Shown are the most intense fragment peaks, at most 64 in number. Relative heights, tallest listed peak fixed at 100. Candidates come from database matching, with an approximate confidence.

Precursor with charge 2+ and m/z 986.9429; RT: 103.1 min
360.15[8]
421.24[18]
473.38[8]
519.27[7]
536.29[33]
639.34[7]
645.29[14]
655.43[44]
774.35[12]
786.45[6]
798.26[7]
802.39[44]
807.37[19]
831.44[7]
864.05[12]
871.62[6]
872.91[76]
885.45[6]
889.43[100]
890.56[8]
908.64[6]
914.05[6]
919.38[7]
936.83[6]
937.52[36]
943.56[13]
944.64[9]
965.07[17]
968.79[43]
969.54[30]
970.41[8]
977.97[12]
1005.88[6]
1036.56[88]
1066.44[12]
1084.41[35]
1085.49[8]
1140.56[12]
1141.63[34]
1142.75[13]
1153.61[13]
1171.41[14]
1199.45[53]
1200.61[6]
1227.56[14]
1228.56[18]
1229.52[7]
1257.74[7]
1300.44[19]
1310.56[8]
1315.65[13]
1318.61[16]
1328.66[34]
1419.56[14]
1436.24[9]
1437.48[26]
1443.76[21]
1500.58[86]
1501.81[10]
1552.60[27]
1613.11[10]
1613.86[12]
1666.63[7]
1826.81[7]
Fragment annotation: 360.15 -> b3, 473.38 -> b4, 645.29 -> b6, 655.43 -> y5, 774.35 -> b7, 802.39 -> y6, 807.37 -> y13²⁺, 864.05 -> y14-H2O²⁺, 871.62 -> y7-H2O, 872.91 -> y14²⁺, 889.43 -> y7, 890.56 -> y7 M+1, 919.38 -> b8-H2O, 937.52 -> b8 or y15²⁺, 977.97 -> p-H2O²⁺, 1036.56 -> y8, 1066.44 -> b9-H2O, 1084.41 -> b9, 1085.49 -> b9 M+1, 1153.61 -> b10-H2O, 1171.41 -> b10, 1199.45 -> y9, 1200.61 -> y9 M+1, 1300.44 -> b11-H2O, 1310.56 -> y10-H2O, 1318.61 -> b11, 1328.66 -> y10, 1443.76 -> y11, 1500.58 -> y12, 1613.86 -> y13
ID: VEMIGDEYFSFLDNC[Carbamidomethyl]K[Label:13C(6)]
Assignment confidence: very high, 99%
PTMs: carbamidomethylation on C15 and a heavy SILAC label on K16 | Molecular formula: C81[13C]6H127N19O29S2 | Precursor mass error: +1.1 ppm | Backbone bonds with an ion: 10 of 15 | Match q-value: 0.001 | Organism: Saccharomyces cerevisiae | Stretches of unproven order: V1-E2, L12-K16

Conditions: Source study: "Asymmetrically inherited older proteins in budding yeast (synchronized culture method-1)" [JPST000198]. Biological source: Saccharomyces cerevisiae. Sample conditions: material: mother cells; treatment: alpha-factor synchronization; time: one cell cycle after G1 release; fraction: fraction 1. enzyme=trypsin. Spectra were acquired on LTQ Orbitrap. MS2 resolution: low (0.5 m/z tolerance).